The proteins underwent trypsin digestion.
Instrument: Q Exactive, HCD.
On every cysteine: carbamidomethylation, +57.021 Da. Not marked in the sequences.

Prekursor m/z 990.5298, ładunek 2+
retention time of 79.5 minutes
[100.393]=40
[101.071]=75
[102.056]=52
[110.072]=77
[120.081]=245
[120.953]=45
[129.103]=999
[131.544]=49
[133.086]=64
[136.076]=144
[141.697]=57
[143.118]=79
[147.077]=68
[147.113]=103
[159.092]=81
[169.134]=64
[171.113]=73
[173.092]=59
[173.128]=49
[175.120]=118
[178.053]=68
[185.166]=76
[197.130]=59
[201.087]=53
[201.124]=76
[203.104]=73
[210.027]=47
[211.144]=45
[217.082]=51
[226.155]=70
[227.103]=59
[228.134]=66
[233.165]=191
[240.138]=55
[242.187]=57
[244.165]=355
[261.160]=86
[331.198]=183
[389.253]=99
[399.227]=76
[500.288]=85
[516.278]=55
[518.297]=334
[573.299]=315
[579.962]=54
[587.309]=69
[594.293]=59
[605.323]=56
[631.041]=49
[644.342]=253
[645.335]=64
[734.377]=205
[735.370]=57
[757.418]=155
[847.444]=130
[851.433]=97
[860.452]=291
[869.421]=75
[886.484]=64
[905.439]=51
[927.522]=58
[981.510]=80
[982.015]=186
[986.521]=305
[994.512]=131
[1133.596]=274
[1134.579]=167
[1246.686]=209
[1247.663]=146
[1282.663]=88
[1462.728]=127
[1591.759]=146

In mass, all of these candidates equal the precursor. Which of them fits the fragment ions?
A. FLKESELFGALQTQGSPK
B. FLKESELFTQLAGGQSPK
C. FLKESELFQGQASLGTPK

Final answer: B, FLKESELFTQLAGGQSPK.

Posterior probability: 99%
Identified fragments: y1-H2O (129.103), y2 (244.165), b4 (518.297), y6 (573.299), y10 (986.521), y16(2+) (860.452), y11 (1133.596), y7 (644.342), immonium F (120.081), y12 (1246.686), b6 (734.377), a2 (233.165), precursor-NH3(2+) (982.015), y3 (331.198), y8 (757.418), b8 (994.512), b7 (847.444), y14 (1462.728), y1 (147.113), b3 (389.253), y16-H2O(2+) (851.433), b2 (261.160), b4-H2O (500.288), precursor-H2O(2+) (981.510), immonium Q (101.071), y2-H2O (226.155), b5-H2O (587.309), internal-LK (242.187), b5 (605.323), y5 (516.278), immonium E (102.056), internal-ES (217.082)